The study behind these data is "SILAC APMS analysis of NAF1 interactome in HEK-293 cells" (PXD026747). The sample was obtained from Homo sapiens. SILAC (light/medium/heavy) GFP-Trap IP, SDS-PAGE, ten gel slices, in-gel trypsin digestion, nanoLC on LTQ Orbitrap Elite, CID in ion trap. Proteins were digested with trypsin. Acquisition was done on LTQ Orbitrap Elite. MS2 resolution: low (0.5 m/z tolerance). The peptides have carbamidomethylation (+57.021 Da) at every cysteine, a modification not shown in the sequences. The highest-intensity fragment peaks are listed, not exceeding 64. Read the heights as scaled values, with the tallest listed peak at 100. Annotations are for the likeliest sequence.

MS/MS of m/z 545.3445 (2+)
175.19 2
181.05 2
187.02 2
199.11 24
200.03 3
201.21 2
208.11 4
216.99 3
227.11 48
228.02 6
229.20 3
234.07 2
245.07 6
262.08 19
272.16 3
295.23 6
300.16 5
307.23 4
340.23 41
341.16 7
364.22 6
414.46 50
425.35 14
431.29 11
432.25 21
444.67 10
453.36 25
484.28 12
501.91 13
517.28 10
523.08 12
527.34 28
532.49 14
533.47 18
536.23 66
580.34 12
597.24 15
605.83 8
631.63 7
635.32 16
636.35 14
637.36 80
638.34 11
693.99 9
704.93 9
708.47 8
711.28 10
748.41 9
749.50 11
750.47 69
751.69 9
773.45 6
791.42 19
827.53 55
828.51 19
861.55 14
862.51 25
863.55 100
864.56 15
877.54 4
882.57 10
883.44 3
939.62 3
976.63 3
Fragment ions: 199.11 is a2, 208.11 is y2, 227.11 is b2, 307.23 is y3, 340.23 is b3, 364.22 is y4, 425.35 is a4, 432.25 is y9^2+, 453.36 is b4, 536.23 is p-H2O^2+, 580.34 is y6, 637.36 is y7, 638.34 is y7 M+1, 708.47 is b7-H2O, 750.47 is y8, 863.55 is y9, 882.57 is b9, 883.44 is b9 M+1, 939.62 is b10, 976.63 is y10
Candidates, best first: {"ILIIGESGVGK[+4.0251]": "99%"}
Modifications: a SILAC label on K11; Molecular formula: C49H84[2H]4N12O15; Calculated monoisotopic mass: 1088.6743 Da; Precursor error: +0.1 ppm; Intensity explained: 51%; Bonds covered: 9 of 10; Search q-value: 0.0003; From protein: Ras-related protein Rab-18 (RAB18, Q9NP72); Position in protein: 11-21